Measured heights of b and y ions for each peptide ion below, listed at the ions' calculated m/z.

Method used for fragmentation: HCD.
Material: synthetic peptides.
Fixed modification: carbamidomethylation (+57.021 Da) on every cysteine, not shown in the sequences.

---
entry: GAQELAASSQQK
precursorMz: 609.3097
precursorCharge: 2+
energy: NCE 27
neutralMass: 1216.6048
data:
- {MZ: 719.368, intensity: 999, ann: "y7"}
- {MZ: 648.331, intensity: 651, ann: "y6"}
- {MZ: 577.294, intensity: 419, ann: "y5"}
- {MZ: 832.452, intensity: 361, ann: "y8"}
- {MZ: 386.167, intensity: 309, ann: "b4"}
- {MZ: 961.495, intensity: 255, ann: "y9"}
- {MZ: 257.124, intensity: 239, ann: "b3"}
- {MZ: 499.251, intensity: 225, ann: "b5"}
- {MZ: 490.262, intensity: 194, ann: "y4"}
- {MZ: 570.288, intensity: 158, ann: "b6"}
- {MZ: 129.066, intensity: 104, ann: "b2"}
- {MZ: 545.280, intensity: 98, ann: "y10++"}
- {MZ: 641.325, intensity: 90, ann: "b7"}
- {MZ: 275.171, intensity: 66, ann: "y2"}
- {MZ: 147.113, intensity: 59, ann: "y1"}
- {MZ: 481.251, intensity: 56, ann: "y9++"}
- {MZ: 403.230, intensity: 43, ann: "y3"}
- {MZ: 728.357, intensity: 37, ann: "b8"}
- {MZ: 1089.553, intensity: 12, ann: "y10"}
- {MZ: 1071.506, intensity: 12, ann: "b11"}
- {MZ: 416.730, intensity: 10, ann: "y8++"}
- {MZ: 580.799, intensity: 4, ann: "y11++"}
- {MZ: 360.188, intensity: 2, ann: "y7++"}

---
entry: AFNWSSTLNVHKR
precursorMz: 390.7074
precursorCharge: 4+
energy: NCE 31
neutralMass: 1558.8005
data:
- {MZ: 653.384, intensity: 999, ann: "y5"}
- {MZ: 477.778, intensity: 801, ann: "y8++"}
- {MZ: 440.273, intensity: 733, ann: "y3"}
- {MZ: 383.738, intensity: 657, ann: "y6++"}
- {MZ: 175.119, intensity: 644, ann: "y1"}
- {MZ: 434.262, intensity: 506, ann: "y7++"}
- {MZ: 539.341, intensity: 409, ann: "y4"}
- {MZ: 219.113, intensity: 385, ann: "b2"}
- {MZ: 766.468, intensity: 373, ann: "y6"}
- {MZ: 327.196, intensity: 360, ann: "y5++"}
- {MZ: 303.214, intensity: 312, ann: "y2"}
- {MZ: 333.156, intensity: 239, ann: "b3"}
- {MZ: 521.294, intensity: 192, ann: "y9++"}
- {MZ: 220.640, intensity: 103, ann: "y3++"}
- {MZ: 867.516, intensity: 70, ann: "y7"}
- {MZ: 270.174, intensity: 65, ann: "y4++"}
- {MZ: 519.235, intensity: 46, ann: "b4"}
- {MZ: 256.161, intensity: 31, ann: "y6+++"}
- {MZ: 954.548, intensity: 24, ann: "y8"}
- {MZ: 1041.580, intensity: 23, ann: "y9"}
- {MZ: 289.843, intensity: 20, ann: "y7+++"}

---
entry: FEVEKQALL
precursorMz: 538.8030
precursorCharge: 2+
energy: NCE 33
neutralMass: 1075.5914
data:
- {MZ: 277.118, intensity: 999, ann: "b2"}
- {MZ: 832.420, intensity: 455, ann: "b7"}
- {MZ: 132.102, intensity: 322, ann: "y1"}
- {MZ: 800.488, intensity: 316, ann: "y7"}
- {MZ: 572.377, intensity: 202, ann: "y5"}
- {MZ: 701.419, intensity: 176, ann: "y6"}
- {MZ: 245.186, intensity: 149, ann: "y2"}
- {MZ: 376.187, intensity: 111, ann: "b3"}
- {MZ: 505.229, intensity: 82, ann: "b4"}
- {MZ: 929.530, intensity: 65, ann: "y8"}
- {MZ: 633.324, intensity: 57, ann: "b5"}
- {MZ: 945.504, intensity: 55, ann: "b8"}
- {MZ: 444.282, intensity: 54, ann: "y4"}
- {MZ: 416.714, intensity: 38, ann: "b7++"}
- {MZ: 381.195, intensity: 18, ann: "b6++"}
- {MZ: 316.223, intensity: 10, ann: "y3"}

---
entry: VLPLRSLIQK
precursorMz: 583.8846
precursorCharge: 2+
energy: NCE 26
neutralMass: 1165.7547
data:
- {MZ: 477.808, intensity: 999, ann: "y8++"}
- {MZ: 954.609, intensity: 397, ann: "y8"}
- {MZ: 213.160, intensity: 153, ann: "b2"}
- {MZ: 892.598, intensity: 143, ann: "b8"}
- {MZ: 1020.656, intensity: 94, ann: "b9"}
- {MZ: 534.350, intensity: 93, ann: "y9++"}
- {MZ: 147.113, intensity: 81, ann: "y1"}
- {MZ: 275.171, intensity: 65, ann: "y2"}
- {MZ: 779.514, intensity: 36, ann: "b7"}
- {MZ: 388.255, intensity: 21, ann: "y3"}
- {MZ: 510.832, intensity: 12, ann: "b9++"}
- {MZ: 588.372, intensity: 11, ann: "y5"}
- {MZ: 857.557, intensity: 11, ann: "y7"}
- {MZ: 744.473, intensity: 7, ann: "y6"}
- {MZ: 579.398, intensity: 7, ann: "b5"}
- {MZ: 310.213, intensity: 3, ann: "b3"}

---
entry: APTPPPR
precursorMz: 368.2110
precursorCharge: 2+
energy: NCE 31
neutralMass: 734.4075
data:
- {MZ: 466.277, intensity: 999, ann: "y4"}
- {MZ: 369.224, intensity: 511, ann: "y3"}
- {MZ: 233.642, intensity: 509, ann: "y4++"}
- {MZ: 567.325, intensity: 317, ann: "y5"}
- {MZ: 169.097, intensity: 262, ann: "b2"}
- {MZ: 272.172, intensity: 96, ann: "y2"}
- {MZ: 175.119, intensity: 85, ann: "y1"}
- {MZ: 664.378, intensity: 49, ann: "y6"}
- {MZ: 270.145, intensity: 45, ann: "b3"}
- {MZ: 332.692, intensity: 30, ann: "y6++"}
- {MZ: 284.166, intensity: 8, ann: "y5++"}

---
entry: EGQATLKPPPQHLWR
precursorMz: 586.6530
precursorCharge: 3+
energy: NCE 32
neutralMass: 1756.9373
data:
- {MZ: 515.783, intensity: 999, ann: "y8++"}
- {MZ: 1030.558, intensity: 804, ann: "y8"}
- {MZ: 467.256, intensity: 309, ann: "y7++"}
- {MZ: 836.453, intensity: 305, ann: "y6"}
- {MZ: 611.341, intensity: 286, ann: "y4"}
- {MZ: 579.830, intensity: 286, ann: "y9++"}
- {MZ: 933.505, intensity: 257, ann: "y7"}
- {MZ: 722.415, intensity: 241, ann: "y12++"}
- {MZ: 686.896, intensity: 156, ann: "y11++"}
- {MZ: 474.282, intensity: 135, ann: "y3"}
- {MZ: 315.130, intensity: 134, ann: "b3"}
- {MZ: 739.400, intensity: 92, ann: "y5"}
- {MZ: 418.730, intensity: 88, ann: "y6++"}
- {MZ: 306.174, intensity: 84, ann: "y4++"}
- {MZ: 175.119, intensity: 77, ann: "y1"}
- {MZ: 361.198, intensity: 76, ann: "y2"}
- {MZ: 636.372, intensity: 57, ann: "y10++"}
- {MZ: 814.955, intensity: 48, ann: "y14++"}
- {MZ: 187.071, intensity: 18, ann: "b2"}

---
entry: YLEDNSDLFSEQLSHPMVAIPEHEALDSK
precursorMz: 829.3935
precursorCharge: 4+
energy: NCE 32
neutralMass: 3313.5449
data:
- {MZ: 1025.490, intensity: 999, ann: "y9"}
- {MZ: 277.155, intensity: 597, ann: "b2"}
- {MZ: 234.145, intensity: 546, ann: "y2"}
- {MZ: 1109.544, intensity: 461, ann: "y20++"}
- {MZ: 513.249, intensity: 397, ann: "y9++"}
- {MZ: 1183.078, intensity: 372, ann: "y21++"}
- {MZ: 1536.773, intensity: 266, ann: "y14"}
- {MZ: 799.394, intensity: 203, ann: "y7"}
- {MZ: 662.336, intensity: 147, ann: "y6"}
- {MZ: 147.113, intensity: 146, ann: "y1"}
- {MZ: 1340.650, intensity: 137, ann: "y24++"}
- {MZ: 533.293, intensity: 133, ann: "y5"}
- {MZ: 1066.028, intensity: 127, ann: "y19++"}
- {MZ: 768.890, intensity: 117, ann: "y14++"}
- {MZ: 1209.611, intensity: 98, ann: "y11"}
- {MZ: 1138.574, intensity: 95, ann: "y10"}
- {MZ: 1239.620, intensity: 89, ann: "y22++"}
- {MZ: 937.477, intensity: 71, ann: "y17++"}
- {MZ: 462.256, intensity: 68, ann: "y4"}
- {MZ: 349.172, intensity: 66, ann: "y3"}
- {MZ: 880.935, intensity: 60, ann: "y16++"}
- {MZ: 1308.679, intensity: 57, ann: "y12"}
- {MZ: 406.197, intensity: 56, ann: "b3"}
- {MZ: 950.410, intensity: 51, ann: "b8"}
- {MZ: 928.437, intensity: 42, ann: "y8"}
- {MZ: 837.419, intensity: 39, ann: "y15++"}

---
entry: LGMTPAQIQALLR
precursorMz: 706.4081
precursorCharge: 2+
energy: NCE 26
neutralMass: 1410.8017
data:
- {MZ: 1009.615, intensity: 999, ann: "y9"}
- {MZ: 505.311, intensity: 604, ann: "y9++"}
- {MZ: 555.835, intensity: 308, ann: "y10++"}
- {MZ: 403.201, intensity: 286, ann: "b4"}
- {MZ: 302.153, intensity: 107, ann: "b3"}
- {MZ: 713.467, intensity: 98, ann: "y6"}
- {MZ: 600.383, intensity: 97, ann: "y5"}
- {MZ: 1110.663, intensity: 89, ann: "y10"}
- {MZ: 841.525, intensity: 77, ann: "y7"}
- {MZ: 912.562, intensity: 59, ann: "y8"}
- {MZ: 472.324, intensity: 46, ann: "y4"}
- {MZ: 175.119, intensity: 38, ann: "y1"}
- {MZ: 288.203, intensity: 35, ann: "y2"}
- {MZ: 401.287, intensity: 28, ann: "y3"}
- {MZ: 621.355, intensity: 23, ann: "y11++"}
- {MZ: 171.113, intensity: 23, ann: "b2"}
- {MZ: 649.866, intensity: 22, ann: "y12++"}
- {MZ: 812.433, intensity: 21, ann: "b8"}
- {MZ: 699.349, intensity: 19, ann: "b7"}
- {MZ: 571.291, intensity: 14, ann: "b6"}
- {MZ: 940.492, intensity: 11, ann: "b9"}
- {MZ: 500.254, intensity: 10, ann: "b5"}
- {MZ: 1124.613, intensity: 10, ann: "b11"}
- {MZ: 1298.725, intensity: 10, ann: "y12"}
- {MZ: 1011.529, intensity: 9, ann: "b10"}
- {MZ: 1237.697, intensity: 7, ann: "b12"}
- {MZ: 1241.703, intensity: 6, ann: "y11"}
- {MZ: 456.785, intensity: 4, ann: "y8++"}

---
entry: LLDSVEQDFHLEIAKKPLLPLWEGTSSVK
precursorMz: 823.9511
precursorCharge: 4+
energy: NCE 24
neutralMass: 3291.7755
data:
- {MZ: 1022.876, intensity: 999, ann: "y27+++"}
- {MZ: 227.175, intensity: 390, ann: "b2"}
- {MZ: 922.501, intensity: 376, ann: "y24+++"}
- {MZ: 984.534, intensity: 224, ann: "y26+++"}
- {MZ: 1103.573, intensity: 185, ann: "y10"}
- {MZ: 552.290, intensity: 160, ann: "y10++"}
- {MZ: 342.202, intensity: 150, ann: "b3"}
- {MZ: 955.523, intensity: 126, ann: "y25+++"}
- {MZ: 982.528, intensity: 114, ann: "b17++"}
- {MZ: 893.436, intensity: 113, ann: "y8"}
- {MZ: 1095.612, intensity: 95, ann: "b19++"}
- {MZ: 1060.571, intensity: 92, ann: "y28+++"}
- {MZ: 578.314, intensity: 88, ann: "y6"}
- {MZ: 879.486, intensity: 86, ann: "y23+++"}
- {MZ: 707.357, intensity: 72, ann: "y7"}
- {MZ: 1426.794, intensity: 66, ann: "y13"}
- {MZ: 798.458, intensity: 59, ann: "y21+++"}
- {MZ: 429.234, intensity: 56, ann: "b4"}
- {MZ: 528.303, intensity: 51, ann: "b5"}
- {MZ: 800.789, intensity: 51, ann: "b21+++"}
- {MZ: 777.948, intensity: 35, ann: "y14++"}
- {MZ: 447.222, intensity: 35, ann: "y8++"}
- {MZ: 713.901, intensity: 34, ann: "y13++"}
- {MZ: 730.744, intensity: 34, ann: "b19+++"}
- {MZ: 836.800, intensity: 34, ann: "y22+++"}
- {MZ: 1006.520, intensity: 27, ann: "y9"}
- {MZ: 862.816, intensity: 26, ann: "b22+++"}
- {MZ: 1200.681, intensity: 22, ann: "b21++"}
- {MZ: 998.578, intensity: 22, ann: "y18++"}
- {MZ: 1123.649, intensity: 21, ann: "y20++"}
- {MZ: 147.113, intensity: 21, ann: "y1"}
- {MZ: 900.431, intensity: 19, ann: "b8"}
- {MZ: 608.832, intensity: 19, ann: "y11++"}
- {MZ: 905.830, intensity: 18, ann: "b23+++"}
- {MZ: 657.345, intensity: 17, ann: "b6"}
- {MZ: 934.056, intensity: 15, ann: "y17++"}
- {MZ: 749.435, intensity: 14, ann: "y20+++"}
- {MZ: 1039.070, intensity: 13, ann: "b18++"}
- {MZ: 877.514, intensity: 12, ann: "y16++"}
- {MZ: 1216.657, intensity: 11, ann: "y11"}
- {MZ: 1055.120, intensity: 10, ann: "y19++"}
- {MZ: 521.293, intensity: 9, ann: "y5"}
- {MZ: 763.095, intensity: 9, ann: "b20+++"}
- {MZ: 1016.541, intensity: 9, ann: "b27+++"}
- {MZ: 841.996, intensity: 8, ann: "y15++"}
- {MZ: 785.404, intensity: 8, ann: "b7"}
- {MZ: 1197.183, intensity: 8, ann: "y21++"}
- {MZ: 1254.697, intensity: 7, ann: "y22++"}
- {MZ: 703.749, intensity: 7, ann: "y19+++"}
- {MZ: 592.783, intensity: 6, ann: "b10++"}
- {MZ: 1432.781, intensity: 6, ann: "y25++"}
- {MZ: 770.388, intensity: 6, ann: "b13++"}
- {MZ: 333.213, intensity: 6, ann: "y3"}
- {MZ: 1318.726, intensity: 6, ann: "y23++"}

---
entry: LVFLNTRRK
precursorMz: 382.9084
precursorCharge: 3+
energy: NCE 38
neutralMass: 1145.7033
data:
- {MZ: 467.783, intensity: 999, ann: "y7++"}
- {MZ: 147.113, intensity: 851, ann: "y1"}
- {MZ: 517.317, intensity: 353, ann: "y8++"}
- {MZ: 394.248, intensity: 260, ann: "y6++"}
- {MZ: 213.160, intensity: 139, ann: "b2"}
- {MZ: 303.214, intensity: 136, ann: "y2"}
- {MZ: 674.406, intensity: 59, ann: "y5"}
- {MZ: 337.706, intensity: 54, ann: "y5++"}
- {MZ: 280.685, intensity: 37, ann: "y4++"}
- {MZ: 787.490, intensity: 32, ann: "y6"}
- {MZ: 560.363, intensity: 24, ann: "y4"}
- {MZ: 230.161, intensity: 22, ann: "y3++"}
- {MZ: 152.111, intensity: 16, ann: "y2++"}

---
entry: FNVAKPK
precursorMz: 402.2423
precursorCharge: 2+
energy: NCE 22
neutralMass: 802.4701
data:
- {MZ: 542.366, intensity: 999, ann: "y5"}
- {MZ: 443.298, intensity: 589, ann: "y4"}
- {MZ: 262.119, intensity: 565, ann: "b2"}
- {MZ: 244.166, intensity: 293, ann: "y2"}
- {MZ: 147.113, intensity: 276, ann: "y1"}
- {MZ: 656.409, intensity: 189, ann: "y6"}
- {MZ: 361.187, intensity: 180, ann: "b3"}
- {MZ: 328.708, intensity: 129, ann: "y6++"}

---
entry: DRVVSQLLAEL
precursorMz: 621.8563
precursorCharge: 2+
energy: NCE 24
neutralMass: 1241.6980
data:
- {MZ: 491.788, intensity: 999, ann: "b9++"}
- {MZ: 456.269, intensity: 850, ann: "b8++"}
- {MZ: 556.309, intensity: 746, ann: "b10++"}
- {MZ: 911.531, intensity: 705, ann: "b8"}
- {MZ: 982.568, intensity: 678, ann: "b9"}
- {MZ: 798.447, intensity: 542, ann: "b7"}
- {MZ: 132.102, intensity: 456, ann: "y1"}
- {MZ: 261.145, intensity: 273, ann: "y2"}
- {MZ: 399.727, intensity: 271, ann: "b7++"}
- {MZ: 332.182, intensity: 241, ann: "y3"}
- {MZ: 1111.611, intensity: 233, ann: "b10"}
- {MZ: 470.272, intensity: 138, ann: "b4"}
- {MZ: 685.363, intensity: 90, ann: "b6"}
- {MZ: 445.266, intensity: 88, ann: "y4"}
- {MZ: 773.440, intensity: 65, ann: "y7"}